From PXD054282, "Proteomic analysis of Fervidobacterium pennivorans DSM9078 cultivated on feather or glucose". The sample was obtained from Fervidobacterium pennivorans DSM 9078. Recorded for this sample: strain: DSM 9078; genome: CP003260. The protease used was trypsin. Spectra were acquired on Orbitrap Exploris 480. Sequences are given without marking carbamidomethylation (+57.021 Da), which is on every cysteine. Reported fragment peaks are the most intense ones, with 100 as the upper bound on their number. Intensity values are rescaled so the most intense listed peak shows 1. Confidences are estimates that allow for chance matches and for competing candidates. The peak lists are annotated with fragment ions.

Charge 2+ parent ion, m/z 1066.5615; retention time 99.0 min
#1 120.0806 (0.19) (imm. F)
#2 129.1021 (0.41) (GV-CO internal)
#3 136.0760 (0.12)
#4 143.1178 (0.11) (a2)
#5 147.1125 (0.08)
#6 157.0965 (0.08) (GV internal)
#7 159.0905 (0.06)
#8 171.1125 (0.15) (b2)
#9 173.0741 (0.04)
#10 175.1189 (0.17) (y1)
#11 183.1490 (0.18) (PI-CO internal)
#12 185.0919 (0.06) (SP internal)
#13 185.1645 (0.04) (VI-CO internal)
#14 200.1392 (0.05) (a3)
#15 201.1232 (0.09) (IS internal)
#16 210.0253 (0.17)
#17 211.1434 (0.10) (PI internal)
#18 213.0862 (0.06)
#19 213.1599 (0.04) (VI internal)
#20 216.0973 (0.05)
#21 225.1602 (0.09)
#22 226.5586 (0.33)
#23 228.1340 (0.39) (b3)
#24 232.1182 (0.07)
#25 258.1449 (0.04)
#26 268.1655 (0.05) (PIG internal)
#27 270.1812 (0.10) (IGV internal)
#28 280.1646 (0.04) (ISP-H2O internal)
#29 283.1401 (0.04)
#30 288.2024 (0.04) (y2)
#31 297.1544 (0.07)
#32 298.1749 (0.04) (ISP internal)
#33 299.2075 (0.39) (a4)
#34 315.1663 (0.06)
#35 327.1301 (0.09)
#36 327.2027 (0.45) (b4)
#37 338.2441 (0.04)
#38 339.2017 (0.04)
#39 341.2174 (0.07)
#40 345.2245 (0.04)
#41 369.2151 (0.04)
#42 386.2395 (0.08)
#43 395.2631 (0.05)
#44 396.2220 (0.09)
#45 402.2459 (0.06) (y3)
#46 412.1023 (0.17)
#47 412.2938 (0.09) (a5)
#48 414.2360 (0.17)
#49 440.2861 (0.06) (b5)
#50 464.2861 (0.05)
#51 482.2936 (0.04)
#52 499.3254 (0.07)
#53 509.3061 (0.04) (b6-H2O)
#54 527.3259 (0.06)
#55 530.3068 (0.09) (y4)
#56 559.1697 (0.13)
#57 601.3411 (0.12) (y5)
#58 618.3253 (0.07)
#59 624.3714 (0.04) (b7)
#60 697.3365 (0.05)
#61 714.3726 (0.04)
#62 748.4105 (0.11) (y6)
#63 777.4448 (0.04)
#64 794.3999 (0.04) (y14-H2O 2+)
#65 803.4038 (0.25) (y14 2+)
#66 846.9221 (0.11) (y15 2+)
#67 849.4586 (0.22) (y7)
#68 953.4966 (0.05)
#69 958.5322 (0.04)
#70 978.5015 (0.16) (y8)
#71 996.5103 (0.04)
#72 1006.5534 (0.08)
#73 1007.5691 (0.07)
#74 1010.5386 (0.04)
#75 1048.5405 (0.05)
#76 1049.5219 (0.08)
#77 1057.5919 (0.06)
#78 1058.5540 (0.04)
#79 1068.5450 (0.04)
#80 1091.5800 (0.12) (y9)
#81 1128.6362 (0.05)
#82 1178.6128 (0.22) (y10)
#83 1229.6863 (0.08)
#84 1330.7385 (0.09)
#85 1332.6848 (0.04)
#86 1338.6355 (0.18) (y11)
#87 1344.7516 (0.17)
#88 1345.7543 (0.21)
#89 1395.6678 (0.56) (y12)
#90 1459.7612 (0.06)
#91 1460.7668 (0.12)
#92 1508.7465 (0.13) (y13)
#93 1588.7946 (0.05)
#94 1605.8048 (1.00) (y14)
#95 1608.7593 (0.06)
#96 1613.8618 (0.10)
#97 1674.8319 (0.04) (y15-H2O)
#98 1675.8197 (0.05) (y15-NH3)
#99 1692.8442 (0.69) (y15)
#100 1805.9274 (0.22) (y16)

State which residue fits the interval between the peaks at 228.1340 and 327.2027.
It works out to 99.0687, which fits valine (V) (residue mass 99.0684).

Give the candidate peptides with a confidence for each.
1. GIGVISPIGCSLETFAQNLR (prob. 99%)